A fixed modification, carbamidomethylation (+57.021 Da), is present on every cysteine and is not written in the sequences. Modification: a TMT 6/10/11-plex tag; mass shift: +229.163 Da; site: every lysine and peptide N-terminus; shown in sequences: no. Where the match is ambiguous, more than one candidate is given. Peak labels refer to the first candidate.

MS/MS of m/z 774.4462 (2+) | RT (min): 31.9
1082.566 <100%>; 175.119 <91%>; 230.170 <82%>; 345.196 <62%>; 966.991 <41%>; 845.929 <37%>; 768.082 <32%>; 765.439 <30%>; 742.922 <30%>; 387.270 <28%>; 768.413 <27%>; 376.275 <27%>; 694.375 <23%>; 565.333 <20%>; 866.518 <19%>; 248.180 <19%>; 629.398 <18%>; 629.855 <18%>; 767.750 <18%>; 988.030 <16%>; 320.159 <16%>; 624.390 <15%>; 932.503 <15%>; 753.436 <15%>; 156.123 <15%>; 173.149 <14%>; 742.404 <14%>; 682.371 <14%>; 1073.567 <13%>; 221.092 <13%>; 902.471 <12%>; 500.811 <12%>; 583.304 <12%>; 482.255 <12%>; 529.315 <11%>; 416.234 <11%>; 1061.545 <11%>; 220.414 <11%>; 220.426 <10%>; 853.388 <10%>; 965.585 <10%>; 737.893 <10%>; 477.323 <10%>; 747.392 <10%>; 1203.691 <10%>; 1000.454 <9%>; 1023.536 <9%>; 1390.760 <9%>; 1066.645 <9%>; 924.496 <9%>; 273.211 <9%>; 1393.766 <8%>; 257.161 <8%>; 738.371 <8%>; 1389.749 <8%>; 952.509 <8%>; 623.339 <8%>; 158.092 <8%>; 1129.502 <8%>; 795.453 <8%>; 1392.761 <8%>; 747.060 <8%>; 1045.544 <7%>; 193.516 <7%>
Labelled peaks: [(376.275, "y(1)"), (477.323, "y(2)"), (624.390, "y(3)"), (753.436, "y(4)"), (866.518, "y(5)"), (965.585, "y(6)"), (1203.691, "y(8)"), (345.196, "b(1)"), (482.255, "b(2)"), (583.304, "b(3)"), (682.371, "b(4)"), (795.453, "b(5)"), (924.496, "b(6)"), (765.439, "precursor-H2O++"), (230.170, "cleaved tag")]
Ranking:
* DHTVLEFTK - 0.99
Modifications: only the fixed ones; Molecular formula: C65[13C]8H116N14[15N]2O20; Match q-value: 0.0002; Neutral mass: 1546.878 Da; Order not fixed by the main ion series: none

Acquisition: Taxon: Oceanidesulfovibrio marinus. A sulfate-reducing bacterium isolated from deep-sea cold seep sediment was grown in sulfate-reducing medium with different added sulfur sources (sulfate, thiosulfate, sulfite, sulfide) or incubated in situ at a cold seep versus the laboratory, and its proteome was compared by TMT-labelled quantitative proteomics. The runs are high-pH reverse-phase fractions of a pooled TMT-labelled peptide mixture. The sample: run type: fraction series; strain: CS1; material: cells. The sample was digested using trypsin. The instrument in this experiment was Q Exactive Plus; ions were fragmented by HCD.